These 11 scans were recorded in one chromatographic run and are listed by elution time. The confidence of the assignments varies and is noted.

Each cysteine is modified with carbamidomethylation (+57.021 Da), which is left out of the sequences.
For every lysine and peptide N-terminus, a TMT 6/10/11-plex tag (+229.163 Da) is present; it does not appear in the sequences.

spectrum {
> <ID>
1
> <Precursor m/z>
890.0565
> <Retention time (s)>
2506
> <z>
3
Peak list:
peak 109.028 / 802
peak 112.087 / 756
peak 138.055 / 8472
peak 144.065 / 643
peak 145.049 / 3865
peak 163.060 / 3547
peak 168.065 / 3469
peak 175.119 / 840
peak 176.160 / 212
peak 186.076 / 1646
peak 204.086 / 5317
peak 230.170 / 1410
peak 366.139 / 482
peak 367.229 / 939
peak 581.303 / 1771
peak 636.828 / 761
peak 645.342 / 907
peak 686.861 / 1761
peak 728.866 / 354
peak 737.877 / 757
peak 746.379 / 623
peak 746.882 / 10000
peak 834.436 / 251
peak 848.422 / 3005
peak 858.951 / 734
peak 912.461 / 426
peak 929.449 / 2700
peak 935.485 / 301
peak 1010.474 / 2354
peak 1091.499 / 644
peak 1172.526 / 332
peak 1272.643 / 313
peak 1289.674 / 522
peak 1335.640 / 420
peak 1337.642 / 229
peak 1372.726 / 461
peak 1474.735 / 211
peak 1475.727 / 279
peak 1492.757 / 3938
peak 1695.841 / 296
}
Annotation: immonium R-NH3 = 112.087, oxonium HexNAc fragment = 138.055, oxonium HexNAc fragment = 144.065, oxonium HexNAc-2H2O = 168.065, y1 = 175.119, oxonium HexNAc-H2O = 186.076, oxonium HexNAc = 204.086, cleaved tag = 230.170, oxonium HexHexNAc = 366.139, b1 = 367.229, y5 = 581.303, Y0 2+ = 645.342, Y1 2+ = 746.882, Y2 2+ = 848.422, Y3 2+ = 929.449, Y4 2+ = 1010.474, Y5 2+ = 1091.499, Y0 = 1289.674, Y1 = 1492.757, Y2 = 1695.841
Leading candidate: HLN[Glycan:HexNAc2Hex6]DTFSAR (very likely)

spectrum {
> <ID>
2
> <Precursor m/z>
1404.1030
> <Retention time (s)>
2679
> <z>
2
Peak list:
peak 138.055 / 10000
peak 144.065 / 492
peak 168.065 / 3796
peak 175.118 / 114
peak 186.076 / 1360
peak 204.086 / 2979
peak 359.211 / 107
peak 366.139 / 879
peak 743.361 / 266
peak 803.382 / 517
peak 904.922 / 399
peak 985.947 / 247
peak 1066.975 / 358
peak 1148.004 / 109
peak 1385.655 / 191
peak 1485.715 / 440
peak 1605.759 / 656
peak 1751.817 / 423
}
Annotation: oxonium HexNAc fragment = 138.055, oxonium HexNAc fragment = 144.065, oxonium HexNAc-2H2O = 168.065, y1 = 175.118, oxonium HexNAc-H2O = 186.076, oxonium HexNAc = 204.086, b1 = 359.211, oxonium HexHexNAc = 366.139, Y1 2+ = 803.382, Y2 2+ = 904.922, Y3 2+ = 985.947, Y4 2+ = 1066.975, Y5 2+ = 1148.004, Y1 = 1605.759, Y1+Fuc = 1751.817
Leading candidate: EEQFN[Glycan:HexNAc3Hex4Fuc1]STYR isolated at M+1 (very likely)

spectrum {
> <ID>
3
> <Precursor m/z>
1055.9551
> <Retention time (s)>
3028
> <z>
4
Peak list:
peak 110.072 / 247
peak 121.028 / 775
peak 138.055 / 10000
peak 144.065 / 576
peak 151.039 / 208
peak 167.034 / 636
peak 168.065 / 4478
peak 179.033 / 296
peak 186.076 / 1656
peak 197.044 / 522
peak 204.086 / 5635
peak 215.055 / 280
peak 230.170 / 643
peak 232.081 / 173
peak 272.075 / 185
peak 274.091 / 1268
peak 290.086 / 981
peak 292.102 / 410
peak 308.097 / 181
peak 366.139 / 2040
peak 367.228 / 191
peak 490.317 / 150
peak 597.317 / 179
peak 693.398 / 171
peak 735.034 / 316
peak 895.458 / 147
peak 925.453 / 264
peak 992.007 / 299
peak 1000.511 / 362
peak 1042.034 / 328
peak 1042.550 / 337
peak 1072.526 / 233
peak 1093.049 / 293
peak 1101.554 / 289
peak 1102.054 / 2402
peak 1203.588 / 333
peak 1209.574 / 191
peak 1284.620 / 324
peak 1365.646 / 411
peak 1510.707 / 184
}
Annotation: immonium H = 110.072, oxonium HexNAc fragment = 138.055, oxonium HexNAc fragment = 144.065, oxonium HexNAc-2H2O = 168.065, oxonium HexNAc-H2O = 186.076, oxonium HexNAc = 204.086, cleaved tag = 230.170, oxonium NeuAc-H2O = 274.091, oxonium NeuGc-H2O = 290.086, oxonium NeuAc = 292.102, oxonium NeuGc = 308.097, oxonium HexHexNAc = 366.139, b1 = 367.228, y2 = 490.317, b3 = 597.317, Y1 3+ = 735.034, b6 = 925.453, Y0 2+ = 1000.511, b7 = 1072.526, Y1 2+ = 1102.054, Y2 2+ = 1203.588, b8 = 1209.574, Y3 2+ = 1284.620, Y4 2+ = 1365.646, b11 = 1510.707
Leading candidate: HTEQAEFHVSDN[Glycan:HexNAc4Hex5NeuAc1NeuGc1]K (very likely)

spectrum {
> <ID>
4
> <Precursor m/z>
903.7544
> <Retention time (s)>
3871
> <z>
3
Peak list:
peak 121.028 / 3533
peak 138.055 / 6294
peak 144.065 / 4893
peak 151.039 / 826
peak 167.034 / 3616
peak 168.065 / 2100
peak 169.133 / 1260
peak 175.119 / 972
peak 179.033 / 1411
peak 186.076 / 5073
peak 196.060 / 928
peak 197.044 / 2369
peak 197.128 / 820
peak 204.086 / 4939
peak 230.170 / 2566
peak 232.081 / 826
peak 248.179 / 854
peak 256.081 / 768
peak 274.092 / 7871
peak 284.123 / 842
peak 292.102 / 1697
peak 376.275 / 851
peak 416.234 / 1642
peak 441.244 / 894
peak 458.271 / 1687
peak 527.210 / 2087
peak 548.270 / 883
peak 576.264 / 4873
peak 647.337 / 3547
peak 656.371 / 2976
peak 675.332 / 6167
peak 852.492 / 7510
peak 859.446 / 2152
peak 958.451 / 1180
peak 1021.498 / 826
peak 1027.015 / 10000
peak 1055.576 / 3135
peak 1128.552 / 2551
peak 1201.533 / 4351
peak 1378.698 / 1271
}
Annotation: oxonium HexNAc fragment = 138.055, oxonium HexNAc fragment = 144.065, oxonium HexNAc-2H2O = 168.065, int(VP-CO) = 169.133, y1 = 175.119, oxonium HexNAc-H2O = 186.076, int(VP) = 197.128, oxonium HexNAc = 204.086, cleaved tag = 230.170, oxonium NeuAc-H2O = 274.092, int(PGE) = 284.123, oxonium NeuAc = 292.102, b2 = 416.234, y4-NH3 = 441.244, y4 = 458.271, int(PGEQD) = 527.210, a3 = 548.270, b3 = 576.264, a4 = 647.337, y6 = 656.371, b4 = 675.332, y8 = 852.492, b7 = 958.451, Y0 2+ = 1027.015, Y1 2+ = 1128.552, b9 = 1201.533, y13 = 1378.698
Leading candidate: GECVPGEQDPVPTPVSR, carrying O-linked sugar of composition HexNAc1Hex1NeuAc1 (+656.228 Da) at an undetermined site (very likely)

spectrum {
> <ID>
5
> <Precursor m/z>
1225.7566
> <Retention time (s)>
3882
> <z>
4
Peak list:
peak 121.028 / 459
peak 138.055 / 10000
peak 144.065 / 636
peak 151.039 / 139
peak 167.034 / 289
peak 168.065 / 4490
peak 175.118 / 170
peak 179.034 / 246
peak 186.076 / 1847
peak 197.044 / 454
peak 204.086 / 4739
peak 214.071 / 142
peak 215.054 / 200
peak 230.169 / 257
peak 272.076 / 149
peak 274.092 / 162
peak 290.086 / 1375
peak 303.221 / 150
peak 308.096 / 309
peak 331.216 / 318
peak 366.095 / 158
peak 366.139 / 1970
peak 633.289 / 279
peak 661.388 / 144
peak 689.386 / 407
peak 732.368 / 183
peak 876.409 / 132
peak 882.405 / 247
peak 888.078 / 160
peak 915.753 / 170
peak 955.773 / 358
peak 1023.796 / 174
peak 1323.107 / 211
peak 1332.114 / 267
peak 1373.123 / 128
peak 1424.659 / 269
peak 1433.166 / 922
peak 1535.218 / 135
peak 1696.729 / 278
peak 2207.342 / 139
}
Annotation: oxonium HexNAc fragment = 138.055, oxonium HexNAc fragment = 144.065, oxonium HexNAc-2H2O = 168.065, y1 = 175.118, oxonium HexNAc-H2O = 186.076, oxonium HexNAc = 204.086, cleaved tag = 230.169, oxonium NeuGc-H2O = 290.086, a1 = 303.221, oxonium NeuGc = 308.096, b1 = 331.216, oxonium HexHexNAc = 366.139, y5 = 633.289, a4 = 661.388, b4 = 689.386, y6 = 732.368, Y0 3+ = 888.078, Y1 3+ = 955.773, Y1 2+ = 1433.166, Y4 2+ = 1696.729
Leading candidate: TPFNPN[Glycan:HexNAc4Hex5NeuGc2]HTYESEFHVSQNER isolated at M+1 (very likely)

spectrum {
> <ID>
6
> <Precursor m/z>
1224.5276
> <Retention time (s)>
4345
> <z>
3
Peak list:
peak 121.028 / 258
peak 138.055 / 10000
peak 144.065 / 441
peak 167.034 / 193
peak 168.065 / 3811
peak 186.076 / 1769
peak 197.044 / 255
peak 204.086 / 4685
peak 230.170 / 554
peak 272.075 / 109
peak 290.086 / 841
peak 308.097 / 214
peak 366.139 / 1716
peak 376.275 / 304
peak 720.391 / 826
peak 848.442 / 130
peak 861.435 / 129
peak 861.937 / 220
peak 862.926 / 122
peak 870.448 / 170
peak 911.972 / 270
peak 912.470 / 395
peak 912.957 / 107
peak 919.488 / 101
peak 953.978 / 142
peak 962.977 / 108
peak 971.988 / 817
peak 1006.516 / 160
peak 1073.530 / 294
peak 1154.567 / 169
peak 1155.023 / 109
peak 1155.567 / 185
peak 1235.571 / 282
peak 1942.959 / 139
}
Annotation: oxonium HexNAc fragment = 138.055, oxonium HexNAc fragment = 144.065, oxonium HexNAc-2H2O = 168.065, oxonium HexNAc-H2O = 186.076, oxonium HexNAc = 204.086, cleaved tag = 230.170, oxonium NeuGc-H2O = 290.086, oxonium NeuGc = 308.097, oxonium HexHexNAc = 366.139, y1 = 376.275, y4 = 720.391, y5 = 848.442, Y0 2+ = 870.448, y6 = 919.488, Y1 2+ = 971.988, y7 = 1006.516, Y2 2+ = 1073.530, Y3 2+ = 1154.567, Y4 2+ = 1235.571, Y1 = 1942.959
Leading candidate: FGN[Glycan:HexNAc4Hex5NeuGc1]WSAQPSCK isolated at M+2 (very likely)

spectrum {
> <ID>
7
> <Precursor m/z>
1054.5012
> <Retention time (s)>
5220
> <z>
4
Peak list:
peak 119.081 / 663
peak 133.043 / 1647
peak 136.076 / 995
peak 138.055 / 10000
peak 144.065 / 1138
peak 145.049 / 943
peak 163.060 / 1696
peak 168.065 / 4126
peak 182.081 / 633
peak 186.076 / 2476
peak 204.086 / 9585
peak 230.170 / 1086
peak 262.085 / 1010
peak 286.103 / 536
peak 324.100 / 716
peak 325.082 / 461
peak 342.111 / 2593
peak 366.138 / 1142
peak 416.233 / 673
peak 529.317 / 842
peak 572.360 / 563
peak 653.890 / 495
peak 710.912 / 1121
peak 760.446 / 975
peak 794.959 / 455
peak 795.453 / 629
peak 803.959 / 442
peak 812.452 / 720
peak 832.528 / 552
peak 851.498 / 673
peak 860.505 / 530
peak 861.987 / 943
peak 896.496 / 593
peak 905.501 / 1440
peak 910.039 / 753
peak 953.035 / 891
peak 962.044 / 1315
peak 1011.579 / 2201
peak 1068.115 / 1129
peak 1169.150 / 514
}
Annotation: none
Leading candidate: unknown

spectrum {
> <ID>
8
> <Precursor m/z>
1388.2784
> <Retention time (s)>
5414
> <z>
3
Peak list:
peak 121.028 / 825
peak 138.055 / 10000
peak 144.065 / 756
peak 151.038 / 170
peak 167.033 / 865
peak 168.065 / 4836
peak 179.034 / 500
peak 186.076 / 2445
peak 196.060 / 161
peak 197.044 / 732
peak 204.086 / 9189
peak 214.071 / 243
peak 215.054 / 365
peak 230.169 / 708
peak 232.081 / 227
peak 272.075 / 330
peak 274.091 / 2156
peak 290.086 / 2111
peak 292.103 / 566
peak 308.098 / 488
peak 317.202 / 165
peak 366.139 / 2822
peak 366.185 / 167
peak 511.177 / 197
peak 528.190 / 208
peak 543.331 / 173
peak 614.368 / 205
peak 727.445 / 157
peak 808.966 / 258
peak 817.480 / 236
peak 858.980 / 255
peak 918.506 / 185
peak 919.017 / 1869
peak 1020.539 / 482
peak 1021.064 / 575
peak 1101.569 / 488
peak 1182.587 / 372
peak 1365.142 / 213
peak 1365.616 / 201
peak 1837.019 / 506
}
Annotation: oxonium HexNAc fragment = 138.055, oxonium HexNAc fragment = 144.065, oxonium HexNAc-2H2O = 168.065, oxonium HexNAc-H2O = 186.076, oxonium HexNAc = 204.086, cleaved tag = 230.169, oxonium NeuAc-H2O = 274.091, oxonium NeuGc-H2O = 290.086, oxonium NeuAc = 292.103, oxonium NeuGc = 308.098, oxonium HexHexNAc = 366.139, oxonium Hex2HexNAc = 528.190, b3 = 543.331, b4 = 614.368, b5 = 727.445, Y0 2+ = 817.480, Y1 2+ = 919.017, Y2 2+ = 1020.539, Y3 2+ = 1101.569, Y1 = 1837.019
Leading candidate: LAEALTTSQN[Glycan:HexNAc4Hex5NeuAc1NeuGc2]K isolated at M+1 (very likely)

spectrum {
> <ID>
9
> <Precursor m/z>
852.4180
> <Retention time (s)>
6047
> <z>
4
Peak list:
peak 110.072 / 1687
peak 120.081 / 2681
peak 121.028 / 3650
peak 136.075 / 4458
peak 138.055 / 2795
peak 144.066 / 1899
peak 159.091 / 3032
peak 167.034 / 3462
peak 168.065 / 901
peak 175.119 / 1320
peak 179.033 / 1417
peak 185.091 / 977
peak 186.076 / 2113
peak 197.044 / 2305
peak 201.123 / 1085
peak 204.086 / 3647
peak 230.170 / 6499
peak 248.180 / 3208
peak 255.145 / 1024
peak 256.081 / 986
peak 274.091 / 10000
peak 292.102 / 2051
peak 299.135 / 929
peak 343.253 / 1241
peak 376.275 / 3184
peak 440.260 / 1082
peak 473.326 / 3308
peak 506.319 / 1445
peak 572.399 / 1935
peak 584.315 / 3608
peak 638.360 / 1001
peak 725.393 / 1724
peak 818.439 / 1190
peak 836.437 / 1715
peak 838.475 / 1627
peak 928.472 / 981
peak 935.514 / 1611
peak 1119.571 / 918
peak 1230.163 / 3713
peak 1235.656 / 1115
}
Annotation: immonium Y = 136.075, oxonium HexNAc fragment = 138.055, oxonium HexNAc fragment = 144.066, immonium W = 159.091, oxonium HexNAc-2H2O = 168.065, y1 = 175.119, int(SP) = 185.091, oxonium HexNAc-H2O = 186.076, int(VT) = 201.123, oxonium HexNAc = 204.086, cleaved tag = 230.170, y2-NH3 = 255.145, oxonium NeuAc-H2O = 274.091, oxonium NeuAc = 292.102, int(PSN) = 299.135, b1 = 343.253, y4 = 440.260, b2 = 506.319, y6 = 638.360, y7 = 725.393, b5-H2O = 818.439, y8 = 838.475, b6 = 935.514, Y0 2+ = 1230.163
Leading candidate: LYWGSVTTSPSNVLSPTPAPR with O-linked sugar of composition HexNAc1Hex1NeuAc2 (+947.323 Da); the site is not settled (very likely)

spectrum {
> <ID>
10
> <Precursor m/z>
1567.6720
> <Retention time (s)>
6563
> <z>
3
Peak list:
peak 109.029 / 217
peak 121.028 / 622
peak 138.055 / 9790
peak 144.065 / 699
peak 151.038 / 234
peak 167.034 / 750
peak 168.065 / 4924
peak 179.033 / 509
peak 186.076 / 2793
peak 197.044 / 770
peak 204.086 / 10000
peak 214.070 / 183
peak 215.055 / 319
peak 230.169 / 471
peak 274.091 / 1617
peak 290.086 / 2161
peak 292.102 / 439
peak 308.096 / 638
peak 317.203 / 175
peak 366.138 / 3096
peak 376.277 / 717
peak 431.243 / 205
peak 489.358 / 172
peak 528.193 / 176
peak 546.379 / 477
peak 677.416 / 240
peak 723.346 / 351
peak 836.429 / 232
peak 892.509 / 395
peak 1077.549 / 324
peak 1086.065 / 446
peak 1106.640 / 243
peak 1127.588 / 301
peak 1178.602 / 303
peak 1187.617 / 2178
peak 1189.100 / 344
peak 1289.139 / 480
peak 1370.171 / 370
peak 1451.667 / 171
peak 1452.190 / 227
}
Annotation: oxonium HexNAc fragment = 138.055, oxonium HexNAc fragment = 144.065, oxonium HexNAc-2H2O = 168.065, oxonium HexNAc-H2O = 186.076, oxonium HexNAc = 204.086, cleaved tag = 230.169, oxonium NeuAc-H2O = 274.091, oxonium NeuGc-H2O = 290.086, oxonium NeuAc = 292.102, oxonium NeuGc = 308.096, b1 = 317.203, oxonium HexHexNAc = 366.138, y1 = 376.277, b2 = 431.243, y2 = 489.358, oxonium Hex2HexNAc = 528.193, y3 = 546.379, y4 = 677.416, b4 = 723.346, b5 = 836.429, y6 = 892.509, Y0 2+ = 1086.065, y8 = 1106.640, Y1 2+ = 1187.617, Y2 2+ = 1289.139, Y3 2+ = 1370.171
Leading candidate: SNYELN[Glycan:HexNAc4Hex5NeuAc1NeuGc2]DTLSQMGIK isolated at M+2 (very likely)

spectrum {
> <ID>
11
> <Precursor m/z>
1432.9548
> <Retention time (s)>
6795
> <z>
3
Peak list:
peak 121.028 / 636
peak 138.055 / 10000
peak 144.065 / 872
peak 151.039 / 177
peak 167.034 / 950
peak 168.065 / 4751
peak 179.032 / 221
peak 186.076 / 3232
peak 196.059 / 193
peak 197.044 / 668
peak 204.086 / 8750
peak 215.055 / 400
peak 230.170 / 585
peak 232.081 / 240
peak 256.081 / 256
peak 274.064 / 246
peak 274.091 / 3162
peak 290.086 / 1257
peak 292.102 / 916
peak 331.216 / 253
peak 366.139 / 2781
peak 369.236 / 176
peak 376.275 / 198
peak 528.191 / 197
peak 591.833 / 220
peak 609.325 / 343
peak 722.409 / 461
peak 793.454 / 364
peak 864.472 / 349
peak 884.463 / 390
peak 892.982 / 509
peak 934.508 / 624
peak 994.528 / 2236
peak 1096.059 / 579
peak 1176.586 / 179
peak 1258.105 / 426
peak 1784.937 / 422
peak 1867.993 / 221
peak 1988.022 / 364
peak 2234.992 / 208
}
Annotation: oxonium HexNAc fragment = 138.055, oxonium HexNAc fragment = 144.065, oxonium HexNAc-2H2O = 168.065, oxonium HexNAc-H2O = 186.076, oxonium HexNAc = 204.086, cleaved tag = 230.170, oxonium NeuAc-H2O = 274.091, oxonium NeuGc-H2O = 290.086, oxonium NeuAc = 292.102, b1 = 331.216, oxonium HexHexNAc = 366.139, y1 = 376.275, oxonium Hex2HexNAc = 528.191, b3 = 609.325, b4 = 722.409, b5 = 793.454, b6 = 864.472, Y0 2+ = 892.982, Y1 2+ = 994.528, Y2 2+ = 1096.059, Y4 2+ = 1258.105
Leading candidate: TFMLAASWN[Glycan:HexNAc4Hex5NeuAc2NeuGc1]GTK (very likely)

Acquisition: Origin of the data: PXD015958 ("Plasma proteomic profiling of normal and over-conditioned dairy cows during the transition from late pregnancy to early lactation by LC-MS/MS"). Source species: Bos taurus. Conditions of this sample: strain: Holstein; material: blood plasma. Digested with trypsin. MS instrument: Q Exactive Plus.